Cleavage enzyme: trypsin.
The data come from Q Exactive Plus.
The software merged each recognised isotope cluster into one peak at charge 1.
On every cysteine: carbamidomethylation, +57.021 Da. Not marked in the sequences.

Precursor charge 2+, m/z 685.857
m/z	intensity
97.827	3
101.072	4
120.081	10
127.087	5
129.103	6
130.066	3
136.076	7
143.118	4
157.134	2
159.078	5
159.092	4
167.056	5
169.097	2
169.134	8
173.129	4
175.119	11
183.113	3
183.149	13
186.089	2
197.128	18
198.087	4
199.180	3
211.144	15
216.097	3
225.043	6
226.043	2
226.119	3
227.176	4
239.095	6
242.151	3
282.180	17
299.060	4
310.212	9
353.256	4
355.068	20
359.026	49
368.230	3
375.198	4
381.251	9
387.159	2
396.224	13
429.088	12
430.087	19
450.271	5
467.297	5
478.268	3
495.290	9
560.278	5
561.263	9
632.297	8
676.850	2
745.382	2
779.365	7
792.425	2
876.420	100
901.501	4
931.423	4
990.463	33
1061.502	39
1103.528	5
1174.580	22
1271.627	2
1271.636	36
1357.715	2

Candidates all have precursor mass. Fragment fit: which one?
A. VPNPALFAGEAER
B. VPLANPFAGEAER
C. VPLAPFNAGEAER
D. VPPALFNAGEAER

It is B, VPLANPFAGEAER.

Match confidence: confident
Matched peaks: 175.119 (y1) | 375.198 (y3) | 561.263 (y5) | 632.297 (y6) | 779.365 (y7) | 876.420 (y8) | 990.463 (y9) | 1061.502 (y10) | 1174.580 (y11) | 1271.636 (y12) | 197.128 (b2) | 310.212 (b3) | 381.251 (b4) | 495.290 (b5) | 478.268 (b5-NH3) | 169.134 (a2) | 353.256 (a4) | 467.297 (a5) | 676.850 (precursor-H2O++) | 183.149 (internal-PL-CO) | 186.089 (internal-AN) | 211.144 (internal-PL) | 282.180 (internal-PLA) | 396.224 (internal-PLAN) | 120.081 (imm. F)